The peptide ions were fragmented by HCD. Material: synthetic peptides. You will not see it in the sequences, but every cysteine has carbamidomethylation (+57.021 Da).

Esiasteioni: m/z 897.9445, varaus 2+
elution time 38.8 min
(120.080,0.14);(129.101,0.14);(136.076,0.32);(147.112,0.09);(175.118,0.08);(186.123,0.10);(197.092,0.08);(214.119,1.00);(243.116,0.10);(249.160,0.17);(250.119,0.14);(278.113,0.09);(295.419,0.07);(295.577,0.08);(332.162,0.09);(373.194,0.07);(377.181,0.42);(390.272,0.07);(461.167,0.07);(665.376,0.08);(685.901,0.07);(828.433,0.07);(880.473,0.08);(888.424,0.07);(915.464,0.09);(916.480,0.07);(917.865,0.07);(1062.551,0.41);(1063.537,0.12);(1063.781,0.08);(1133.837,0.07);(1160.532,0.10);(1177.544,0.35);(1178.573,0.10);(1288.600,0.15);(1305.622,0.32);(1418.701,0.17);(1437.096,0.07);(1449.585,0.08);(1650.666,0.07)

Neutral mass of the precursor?
1793.874 Da, the result of (m/z minus 1.00728) times 2.

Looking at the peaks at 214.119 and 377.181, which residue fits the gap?
It works out to 163.062, which fits tyrosine (Y) (residue mass 163.063).

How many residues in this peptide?
14 residues long.

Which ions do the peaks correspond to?
y1 147.112; y5 665.376; y6 828.433; y7 915.464; y9 1177.544; y10 1305.622; y11 1418.701; b2 214.119; b3 377.181; y1-H2O 129.101; y9-NH3 1160.532; y10-NH3 1288.600; b2-NH3 197.092; a2 186.123; internal NY-CO 250.119; internal NY 278.113; imm F 120.080; imm Y 136.076

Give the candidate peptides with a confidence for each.
VNYLQDFSYQRSFK (confidence 99%)

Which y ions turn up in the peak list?
y1, y5, y6, y7, y9, y10 and y11.

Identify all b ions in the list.
b2 and b3.

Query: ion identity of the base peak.
m/z: 214.119 | Ion: b2 | Description: the first 2 residues (VN), charge 1+

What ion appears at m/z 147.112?
You are looking at y1 at m/z 147.112, which corresponds to the last residue (K), charge 1+.